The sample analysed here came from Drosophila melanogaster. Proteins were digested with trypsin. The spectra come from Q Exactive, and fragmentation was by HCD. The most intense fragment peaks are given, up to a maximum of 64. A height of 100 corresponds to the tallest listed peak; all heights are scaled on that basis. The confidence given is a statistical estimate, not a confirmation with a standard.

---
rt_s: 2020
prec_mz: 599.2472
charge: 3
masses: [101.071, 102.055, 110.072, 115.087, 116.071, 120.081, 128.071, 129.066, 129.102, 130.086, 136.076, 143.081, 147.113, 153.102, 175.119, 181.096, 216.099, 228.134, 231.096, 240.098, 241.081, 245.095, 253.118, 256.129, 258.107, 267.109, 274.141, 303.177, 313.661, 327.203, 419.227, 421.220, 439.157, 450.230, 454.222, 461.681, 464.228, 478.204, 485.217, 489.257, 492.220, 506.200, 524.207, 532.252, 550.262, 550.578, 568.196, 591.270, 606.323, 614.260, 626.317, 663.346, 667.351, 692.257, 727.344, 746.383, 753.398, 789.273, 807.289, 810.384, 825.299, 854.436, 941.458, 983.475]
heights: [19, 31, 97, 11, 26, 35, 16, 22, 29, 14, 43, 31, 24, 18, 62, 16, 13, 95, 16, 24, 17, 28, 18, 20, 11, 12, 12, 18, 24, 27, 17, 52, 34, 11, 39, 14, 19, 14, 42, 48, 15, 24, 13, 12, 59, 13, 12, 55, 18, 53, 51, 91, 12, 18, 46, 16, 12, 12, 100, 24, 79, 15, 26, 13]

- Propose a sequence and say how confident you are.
  EQEHADDPM(ox)LEYM(ox)R
Conf.: secure, 99%

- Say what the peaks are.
  175.119 → y1+
485.217 → y3+
614.260 → y4+
727.344 → y5+
258.107 → b2+
524.207 → b4+
825.299 → b7+
461.681 → b8++
421.220 → y3-CH4SO+
550.262 → y4-CH4SO+
663.346 → y5-CH4SO+
810.384 → y6-CH4SO+
240.098 → b2-H2O+
241.081 → b2-NH3+
506.200 → b4-H2O+
692.257 → b6-H2O+
807.289 → b7-H2O+
102.055 → a1+
439.157 → internal HADD
101.071 → Q immonium
110.072 → H immonium
136.076 → Y immonium